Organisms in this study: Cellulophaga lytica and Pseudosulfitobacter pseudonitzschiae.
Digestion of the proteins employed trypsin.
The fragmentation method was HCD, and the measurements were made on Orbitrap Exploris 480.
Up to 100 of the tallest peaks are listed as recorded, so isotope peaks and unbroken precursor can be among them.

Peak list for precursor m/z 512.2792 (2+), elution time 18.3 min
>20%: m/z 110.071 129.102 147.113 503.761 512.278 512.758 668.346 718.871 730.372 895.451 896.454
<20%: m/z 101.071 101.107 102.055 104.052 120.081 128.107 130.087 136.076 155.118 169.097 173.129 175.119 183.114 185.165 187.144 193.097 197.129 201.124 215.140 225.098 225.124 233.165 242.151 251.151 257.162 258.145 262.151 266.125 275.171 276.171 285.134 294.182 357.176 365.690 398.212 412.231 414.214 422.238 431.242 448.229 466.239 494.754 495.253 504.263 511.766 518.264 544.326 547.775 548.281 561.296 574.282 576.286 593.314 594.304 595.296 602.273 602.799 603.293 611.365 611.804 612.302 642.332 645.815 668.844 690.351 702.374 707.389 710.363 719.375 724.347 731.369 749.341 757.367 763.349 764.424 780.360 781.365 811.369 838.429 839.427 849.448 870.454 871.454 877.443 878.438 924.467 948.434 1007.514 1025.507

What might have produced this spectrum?
KGMYLHFK
Conf.: confident

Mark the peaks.
| m/z | ion |
|---|---|
| 101.107 | a1 |
| 104.052 | imm(M) |
| 110.071 | imm(H) |
| 120.081 | imm(F) |
| 129.102 | y1-H2O |
| 130.087 | y1-NH3 |
| 136.076 | imm(Y) |
| 147.113 | y1 |
| 169.097 | b2-NH3 |
| 276.171 | y2-H2O |
| 294.182 | y2 |
| 357.176 | b6-NH3++ |
| 365.690 | b6++ |
| 414.214 | y3-NH3 |
| 431.242 | y3 |
| 448.229 | y7++ |
| 503.761 | prec-NH3++ |
| 504.263 | prec-NH3++ M+1 |
| 512.278 | prec++ |
| 544.326 | y4 |
| 576.286 | b5-NH3 |
| 593.314 | b5 |
| 702.374 | a6 |
| 707.389 | y5 |
| 730.372 | b6 |
| 731.369 | b6 M+1 |
| 838.429 | y6 |
| 839.427 | y6 M+1 |
| 849.448 | a7 |
| 877.443 | b7 |
| 895.451 | y7 |
| 896.454 | y7 M+1 |

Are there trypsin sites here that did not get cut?
Count: 1. Location: after K1.

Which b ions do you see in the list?
b5, b6 and b7.

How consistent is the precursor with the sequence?
Since the calculated m/z is 512.2759, the error works out to +6.5 ppm.

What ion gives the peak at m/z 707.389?
m/z 707.389 is identified as y5, representing the last 5 residues (YLHFK), charge 1+.